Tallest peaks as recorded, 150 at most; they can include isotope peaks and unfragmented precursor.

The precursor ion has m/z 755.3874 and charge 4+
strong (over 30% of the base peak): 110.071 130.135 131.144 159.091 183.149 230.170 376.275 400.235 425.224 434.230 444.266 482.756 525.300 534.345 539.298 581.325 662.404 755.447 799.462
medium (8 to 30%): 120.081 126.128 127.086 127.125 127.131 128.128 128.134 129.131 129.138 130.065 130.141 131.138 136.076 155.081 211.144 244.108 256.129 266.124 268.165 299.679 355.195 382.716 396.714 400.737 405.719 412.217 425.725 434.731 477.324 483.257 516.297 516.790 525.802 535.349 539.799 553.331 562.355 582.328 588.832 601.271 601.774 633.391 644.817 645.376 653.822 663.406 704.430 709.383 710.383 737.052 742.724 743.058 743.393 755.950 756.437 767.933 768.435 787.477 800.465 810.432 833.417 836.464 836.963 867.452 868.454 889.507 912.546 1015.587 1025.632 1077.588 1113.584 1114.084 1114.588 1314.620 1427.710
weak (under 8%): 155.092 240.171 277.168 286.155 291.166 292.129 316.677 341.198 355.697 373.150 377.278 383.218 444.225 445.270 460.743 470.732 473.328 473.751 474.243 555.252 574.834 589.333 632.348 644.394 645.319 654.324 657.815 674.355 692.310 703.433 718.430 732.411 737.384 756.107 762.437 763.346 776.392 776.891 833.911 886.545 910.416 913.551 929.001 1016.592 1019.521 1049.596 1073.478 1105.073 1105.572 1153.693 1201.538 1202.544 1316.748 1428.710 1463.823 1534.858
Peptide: (+229.16)-HQHVFDETTLNNFM(+15.99)GLGQAAWK(+229.16) (prob. 90%)
Calculated monoisotopic mass: 3017.5224 Da; Error: -0.6 ppm; Cleavages seen: 8 of 21; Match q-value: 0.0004; Protein match: Fumarylacetoacetase (Fah, P35505); Protein's organism: Mus musculus
Interpreted peaks: immonium H = 110.071 | y(1) = 376.275 | reporter = 131.144 | immonium W = 159.091 | cleaved tag = 230.170 | reporter = 130.135 | reporter = 129.138 | reporter = 127.131 | reporter = 130.141 | reporter = 128.134 | reporter = 129.131 | reporter = 128.128 | reporter = 131.138 | immonium F = 120.081 | reporter = 127.125 | reporter = 126.128 | y(2) = 562.355 | y(3) = 633.391 | y(4) = 704.430 | y(6) = 889.507 | b(9)-H2O++ = 653.822 | b(12)++ = 833.417 | b(9)-H2O++ iso1 = 654.324 | b(12)++ iso1 = 833.911 | y(1) iso1 = 377.278 | b(11)++ = 776.392 | b(3) = 632.348 | b(3)++ = 316.677 | b(11)++ iso1 = 776.891
Likely interfering peptide: (+229.16)-VDHQTGPIVWGEPGTNGQHAFYQLIHQGTK(+229.16), charge 5, m/z 755.60; its peaks: b(2) = 444.266 | y(2) = 477.324 | y(3) = 534.345 | b(3) = 581.325 | y(4) = 662.404 | b(4) = 709.383 | y(5) = 799.462 | b(5) = 810.432 | b(6) = 867.452 | y(6) = 912.546 | y(7) = 1025.632 | b(8) = 1077.588 | y(8) = 1153.693 | y(9) = 1316.748 | y(10) = 1463.823 | y(11) = 1534.858

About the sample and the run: Derived from Mus musculus. Experimental condition: strain: C57BL/6N; sex: male and female mixed in TMT set. Proteolysis was carried out with trypsin. The peptide ions were fragmented by HCD; the mass spectrometer was Orbitrap Exploris 240.